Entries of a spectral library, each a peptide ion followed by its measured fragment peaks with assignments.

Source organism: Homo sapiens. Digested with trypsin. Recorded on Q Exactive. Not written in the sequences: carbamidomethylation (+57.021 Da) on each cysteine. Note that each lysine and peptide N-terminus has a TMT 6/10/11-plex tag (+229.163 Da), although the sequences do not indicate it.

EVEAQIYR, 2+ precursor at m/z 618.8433
  110.071,20
  112.087,14 immonium R-NH3
  115.086,14
  116.070,13
  120.080,6
  136.076,41 immonium Y
  141.102,7
  158.092,24 y1-NH3
  167.081,6
  169.097,11
  175.119,54 y1
  175.156,6
  176.159,10
  188.159,20
  197.128,6
  200.102,12
  201.087,7
  201.123,7
  206.092,8
  229.118,11
  230.095,10
  230.170,100 intact tag
  240.134,9
  241.081,6
  248.180,7
  258.090,20
  262.151,7
  300.155,8 internal VEA
  321.155,14 y2-NH3
  331.218,14 a1
  333.215,8
  342.129,8
  345.122,6
  359.212,27 b1
  361.211,9
  376.275,18
  388.239,7
  405.155,6
  430.286,9 a2
  458.281,18 b2
  459.201,6
  463.307,6
  490.253,9
  502.207,20
  519.234,16
  533.296,7
  587.323,40 b3
  605.279,79
  630.366,6 a4
  632.318,46
  650.361,20 y5
  658.359,33 b4
  675.387,14
  718.363,19
  747.348,7
  758.423,14 a5
  776.471,6
  786.418,43 b5
  878.469,12 y7
  1061.530,6
  1078.459,7
  1078.560,26
  1079.460,11
  1079.560,28
Assignment confidence: 0.99

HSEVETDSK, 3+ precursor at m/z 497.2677
  110.071,7 immonium H
  112.086,6
  115.086,11
  116.070,9
  158.092,13
  170.120,15
  171.076,7
  175.119,35
  175.156,8
  176.159,15
  183.112,6
  184.118,14 b1^2
  185.092,5
  188.159,16
  199.071,10 internal SE-H2O
  213.086,5
  216.098,10
  217.081,7 internal SE
  218.628,7 b2-H2O^2
  227.633,11 b2^2
  230.170,100 intact tag
  241.129,13
  269.152,10
  273.212,6
  278.158,10
  283.150,9 b3-H2O^2
  292.155,20 b3^2
  301.207,10
  318.686,5
  327.692,5
  339.234,13 a1
  359.212,8
  365.222,15
  367.229,46 b1
  376.275,43 y1
  387.199,7
  414.291,11
  422.247,19
  436.250,11 b2-H2O
  446.244,7
  453.767,10
  454.259,28 b2
  463.307,67 y2
  465.265,33
  472.288,17
  527.330,5
  543.333,15
  555.309,23 a3
  565.291,10 b3-H2O
  574.303,8
  578.333,25 y3
  583.303,76 b3
  626.371,7
  654.377,8 a4
  679.381,18 y4
  682.372,10 b4
  713.421,9
  760.366,13
  771.398,11
  772.396,20
  790.415,6 y5-H2O
  811.410,5 b5
  835.446,10
  836.446,11
Assignment confidence: 0.99

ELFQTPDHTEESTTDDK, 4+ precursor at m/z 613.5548
  110.071,100 immonium H
  120.080,57 immonium F
  125.070,6
  136.075,25
  141.102,6
  147.112,11
  158.092,10
  171.076,9 internal ST-H2O
  175.118,39
  176.159,8
  181.060,10
  185.055,6
  185.091,9 internal PD-CO
  188.159,7
  189.086,6 internal ST
  195.076,8
  199.071,6 internal ES-H2O
  199.107,6 internal TP
  201.123,7
  210.087,7
  213.086,10 internal PD
  216.097,15
  217.081,6 internal ES
  230.169,75 intact tag
  231.097,6 internal TE
  312.177,26
  322.151,9
  329.180,6
  331.217,10 a1
  343.254,10
  345.197,12
  350.145,8 internal PDH
  359.212,31 b1
  376.275,92 y1
  381.213,6
  444.301,6 a2
  447.311,16
  458.280,11
  472.295,63 b2
  473.255,13
  491.301,40 y2
  505.318,7
  534.343,32
  544.291,19
  589.320,11
  591.369,8 a3
  599.810,6
  606.328,44 y3
  619.364,36 b3
  636.391,7
  663.386,13
  687.386,7
  688.375,7
  692.342,11
  707.377,10 y4
  718.362,24
  747.422,24 b4
  753.221,7
  831.448,7 b5-NH3
  848.468,21 b5
  989.543,7
  1043.530,6 b7-NH3
  1046.483,18
  1060.550,15 b7
Assignment confidence: 0.99